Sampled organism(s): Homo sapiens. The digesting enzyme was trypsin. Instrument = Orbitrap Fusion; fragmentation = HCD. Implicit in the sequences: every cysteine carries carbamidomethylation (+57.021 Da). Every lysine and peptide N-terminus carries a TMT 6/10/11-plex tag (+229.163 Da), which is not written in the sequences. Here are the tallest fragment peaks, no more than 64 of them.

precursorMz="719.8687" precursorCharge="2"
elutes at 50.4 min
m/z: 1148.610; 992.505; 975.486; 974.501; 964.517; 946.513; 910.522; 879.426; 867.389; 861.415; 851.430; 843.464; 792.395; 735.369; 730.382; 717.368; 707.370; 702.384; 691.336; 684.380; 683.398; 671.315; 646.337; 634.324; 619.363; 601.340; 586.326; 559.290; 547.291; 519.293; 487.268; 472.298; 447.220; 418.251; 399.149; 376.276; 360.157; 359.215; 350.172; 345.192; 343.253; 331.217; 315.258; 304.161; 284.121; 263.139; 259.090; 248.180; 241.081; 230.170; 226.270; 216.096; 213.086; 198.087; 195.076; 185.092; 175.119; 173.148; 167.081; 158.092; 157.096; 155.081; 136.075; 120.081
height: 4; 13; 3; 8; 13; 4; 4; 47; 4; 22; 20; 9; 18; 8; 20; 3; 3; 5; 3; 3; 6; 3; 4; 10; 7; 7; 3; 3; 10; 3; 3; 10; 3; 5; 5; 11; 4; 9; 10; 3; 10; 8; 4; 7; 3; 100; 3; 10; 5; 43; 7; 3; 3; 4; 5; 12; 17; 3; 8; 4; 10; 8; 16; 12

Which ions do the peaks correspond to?
263.139 y2 +PF; 350.172 y3 +S; 447.220 y4 +P; 331.217 b1 +T; 418.251 b2 +S; 547.291 b3 +E; 634.324 b4 +S; 735.369 b5 +T; 792.395 b6 +G; 879.426 b7 +S; 992.505 b8 +L; 717.368 b5-H2O; 861.415 b7-H2O; 974.501 b8-H2O; 519.293 a3; 851.430 a7; 964.517 a8; 157.096 internal PS-CO; 167.081 internal PS-H2O; 185.092 internal PS; 120.081 imm. F; 230.170 cleaved tag

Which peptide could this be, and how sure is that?
TSESTGSLPSPF
P(correct): 0.99

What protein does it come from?
Proteasome assembly chaperone 1 (PSMG1, O95456), residues 177 to 188.

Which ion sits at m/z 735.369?
At m/z 735.369 the ion is b5, which denotes the first 5 residues (TSEST), charge 1+.

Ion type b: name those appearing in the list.
b1, b2, b3, b4, b5, b6, b7 and b8.